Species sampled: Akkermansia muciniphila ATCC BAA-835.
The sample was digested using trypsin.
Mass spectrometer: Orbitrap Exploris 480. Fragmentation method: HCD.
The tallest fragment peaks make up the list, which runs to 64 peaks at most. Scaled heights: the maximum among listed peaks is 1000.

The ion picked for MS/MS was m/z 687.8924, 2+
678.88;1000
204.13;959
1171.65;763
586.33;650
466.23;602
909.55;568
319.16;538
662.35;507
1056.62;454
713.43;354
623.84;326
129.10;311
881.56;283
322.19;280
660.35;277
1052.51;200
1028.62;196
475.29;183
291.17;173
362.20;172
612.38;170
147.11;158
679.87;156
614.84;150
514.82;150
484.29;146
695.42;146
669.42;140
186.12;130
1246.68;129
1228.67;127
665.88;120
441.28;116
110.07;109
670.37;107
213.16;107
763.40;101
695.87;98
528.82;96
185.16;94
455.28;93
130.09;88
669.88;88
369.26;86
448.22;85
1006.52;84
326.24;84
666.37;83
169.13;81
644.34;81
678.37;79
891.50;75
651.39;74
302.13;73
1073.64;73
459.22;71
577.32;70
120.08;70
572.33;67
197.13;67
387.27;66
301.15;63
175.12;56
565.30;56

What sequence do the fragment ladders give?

With m/z 687.8924 and charge 2+, the precursor has a neutral mass of 1373.770 Da.

We read the y series from the C-terminus, starting from water plus a proton (19.018):
y1 147.11: +128.09 = K
y2 204.13: +57.02 = G
y3 319.16: +115.03 = D
y4 466.23: +147.07 = F
y5 565.30: +99.07 = V
y6 662.35: +97.05 = P
y7 763.40: +101.05 = T
y8 891.50: +128.10 = K
y9 1006.52: +115.02 = D
From: last y ion; to: whole peptide (MH+); difference: 368.26 = an unread stretch

Take a proton (1.007) as the start and read the b series from the N-terminus:
b2 213.16: +212.15 = a gap that could be L/I + V
b3 369.26: +156.10 = R
b4 484.29: +115.03 = D
b5 612.38: +128.09 = K
b6 713.43: +101.05 = T
b8 909.55: +196.12 = a gap that could be P + V
b9 1056.62: +147.07 = F
b10 1171.65: +115.03 = D
b11 1228.67: +57.02 = G
Gap between the last b ion and the whole peptide (MH+, less water): 128.10 = K

The steps fix [gap 212.15]RDKTPVFDGK, where a mass stands for residues that they leave open.

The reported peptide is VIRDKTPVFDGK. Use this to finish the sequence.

212.15 = VI (calculated 212.152)
The whole peptide comes to 1373.767 Da, against 1373.770 measured.

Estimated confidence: 0.99
Peak assignments: 147.11 [y1] | 204.13 [y2] | 319.16 [y3] | 466.23 [y4] | 565.30 [y5] | 662.35 [y6] | 763.40 [y7] | 891.50 [y8] | 1006.52 [y9] | 213.16 [b2] | 369.26 [b3] | 484.29 [b4] | 612.38 [b5] | 713.43 [b6] | 909.55 [b8] | 455.28 [b8^2] | 1056.62 [b9] | 528.82 [b9^2] | 1171.65 [b10] | 586.33 [b10^2] | 1228.67 [b11] | 614.84 [b11^2] | 129.10 [y1-18] | 130.09 [y1-17] | 186.12 [y2-18] | 301.15 [y3-18] | 302.13 [y3-17] | 448.22 [y4-18] | 644.34 [y6-18] | 695.42 [b6-18] | 577.32 [b10-18^2] | 185.16 [a2] | 881.56 [a8] | 1028.62 [a9] | 678.88 [parent-18^2] | 169.13 [internal-PV-28] | 197.13 [internal-PV] | 459.22 [internal-PVFD] | 120.08 [F immonium]